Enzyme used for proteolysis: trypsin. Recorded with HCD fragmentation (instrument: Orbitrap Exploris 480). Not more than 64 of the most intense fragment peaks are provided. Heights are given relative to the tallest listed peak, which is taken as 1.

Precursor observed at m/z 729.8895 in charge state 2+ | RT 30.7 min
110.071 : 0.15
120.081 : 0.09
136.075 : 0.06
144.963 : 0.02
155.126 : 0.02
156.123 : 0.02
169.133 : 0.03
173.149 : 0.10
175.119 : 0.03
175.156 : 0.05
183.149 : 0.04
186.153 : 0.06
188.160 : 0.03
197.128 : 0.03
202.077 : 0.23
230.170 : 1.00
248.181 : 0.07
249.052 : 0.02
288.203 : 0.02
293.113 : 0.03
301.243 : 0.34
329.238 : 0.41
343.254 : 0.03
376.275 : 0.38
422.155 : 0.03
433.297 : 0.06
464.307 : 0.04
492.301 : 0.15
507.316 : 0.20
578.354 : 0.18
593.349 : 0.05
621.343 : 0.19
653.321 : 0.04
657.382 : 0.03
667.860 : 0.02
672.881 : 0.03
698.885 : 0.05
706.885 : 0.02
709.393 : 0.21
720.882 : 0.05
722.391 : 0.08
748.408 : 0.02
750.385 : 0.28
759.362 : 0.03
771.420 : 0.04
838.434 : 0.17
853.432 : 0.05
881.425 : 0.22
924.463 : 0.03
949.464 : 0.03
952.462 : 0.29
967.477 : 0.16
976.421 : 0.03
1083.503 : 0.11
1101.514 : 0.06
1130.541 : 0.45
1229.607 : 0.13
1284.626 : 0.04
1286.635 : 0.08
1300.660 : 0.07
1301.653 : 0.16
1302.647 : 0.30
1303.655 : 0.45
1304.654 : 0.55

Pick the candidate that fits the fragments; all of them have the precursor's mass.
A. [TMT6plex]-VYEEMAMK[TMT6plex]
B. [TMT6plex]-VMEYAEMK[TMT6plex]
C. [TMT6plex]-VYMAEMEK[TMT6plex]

Choice A, [TMT6plex]-VYEEMAMK[TMT6plex]. Series b and y, matched ions: 14 for A, 6 for B and 6 for C.

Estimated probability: 0.99
Peaks accounted for: 230.170: intact tag, 1130.541: y7, 329.238: b1, 376.275: y1, 301.243: a1, 952.462: b6, 750.385: b4, 881.425: b5, 709.393: y4, 507.316: y2, 621.343: b3, 578.354: y3, 838.434: y5, 967.477: y6, 492.301: b2, 1083.503: b7, 722.391: a4, 136.075: Y immonium, 593.349: a3, 720.882: precursor-H2O 2+, 853.432: a5, 464.307: a2, 924.463: a6, 422.155: YEE internal, 293.113: YE internal, 949.464: y6-H2O